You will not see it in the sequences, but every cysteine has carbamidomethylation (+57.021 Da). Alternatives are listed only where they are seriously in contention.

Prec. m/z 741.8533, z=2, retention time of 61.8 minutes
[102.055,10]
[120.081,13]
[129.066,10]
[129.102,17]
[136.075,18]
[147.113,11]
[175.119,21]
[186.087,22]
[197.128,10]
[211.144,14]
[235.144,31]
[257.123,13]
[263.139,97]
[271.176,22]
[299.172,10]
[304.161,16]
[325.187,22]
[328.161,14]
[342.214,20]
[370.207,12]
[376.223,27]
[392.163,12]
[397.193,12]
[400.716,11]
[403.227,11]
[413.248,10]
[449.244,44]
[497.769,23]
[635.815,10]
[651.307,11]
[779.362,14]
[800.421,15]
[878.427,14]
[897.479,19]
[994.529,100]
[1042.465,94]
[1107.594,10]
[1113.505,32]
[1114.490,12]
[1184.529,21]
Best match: AGGLAAPMYFAEER - 99%
Chemical formula: C66H99N17O20S | Calculated mass: 1481.6973 Da | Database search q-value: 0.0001 | Measured neutral mass: 1481.692 Da | Order not fixed by the main ion series: A1-G2, P7-Y9, F10-E12
Matched peaks:
mz,ion
102.055,immonium E
120.081,immonium F
129.066,b2
136.075,immonium Y
175.119,y1
186.087,b3
271.176,a4
299.172,b4
304.161,y2
342.214,a5
370.207,b5
392.163,PMY internal
651.307,y5
1042.465,y8
1113.505,y9
1184.529,y10

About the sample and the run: Enzymatic digestion was performed using trypsin. Measured on Q Exactive (HCD).